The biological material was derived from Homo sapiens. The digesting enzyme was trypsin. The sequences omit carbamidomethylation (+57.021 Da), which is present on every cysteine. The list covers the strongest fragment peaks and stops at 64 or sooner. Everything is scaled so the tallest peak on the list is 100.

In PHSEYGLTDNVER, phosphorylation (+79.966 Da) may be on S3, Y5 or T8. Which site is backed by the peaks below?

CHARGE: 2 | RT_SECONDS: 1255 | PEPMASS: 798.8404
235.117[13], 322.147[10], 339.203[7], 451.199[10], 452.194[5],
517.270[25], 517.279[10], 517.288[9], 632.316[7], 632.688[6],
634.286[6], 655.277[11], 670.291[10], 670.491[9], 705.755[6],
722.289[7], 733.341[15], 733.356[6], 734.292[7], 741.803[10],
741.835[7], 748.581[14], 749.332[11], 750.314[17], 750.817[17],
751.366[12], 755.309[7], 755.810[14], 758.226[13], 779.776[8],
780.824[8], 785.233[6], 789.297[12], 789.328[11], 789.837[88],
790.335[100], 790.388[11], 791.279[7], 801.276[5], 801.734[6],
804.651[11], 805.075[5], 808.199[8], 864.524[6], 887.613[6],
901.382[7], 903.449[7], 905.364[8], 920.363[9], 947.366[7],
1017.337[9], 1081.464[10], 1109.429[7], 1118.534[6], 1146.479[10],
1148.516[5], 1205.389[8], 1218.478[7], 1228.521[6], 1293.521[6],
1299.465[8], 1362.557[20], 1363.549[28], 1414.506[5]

The modification lies on Y5, hence PHSEY[Phospho]GLTDNVER. The signal assigned to b3 at 322.147, b4 at 451.199 and y9 at 1146.479 is compatible with Y5 and not with S3. ion(s): y6 at 733.341 and y8 at 903.449 | fits: Y5 | does not fit: T8.

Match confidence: 0.99
Ion assignments: 517.270 (y4), 733.341 (y6), 903.449 (y8), 1146.479 (y9), 1362.557 (y11), 750.314 (y12^2), 235.117 (b2), 322.147 (b3), 451.199 (b4), 1293.521 (b11), 741.803 (y12-NH3^2), 947.366 (b8-H2O), 789.837 (prec-H2O^2), 790.335 (prec-NH3^2), 750.817 (y12^2 isotope), 1363.549 (y11 isotope)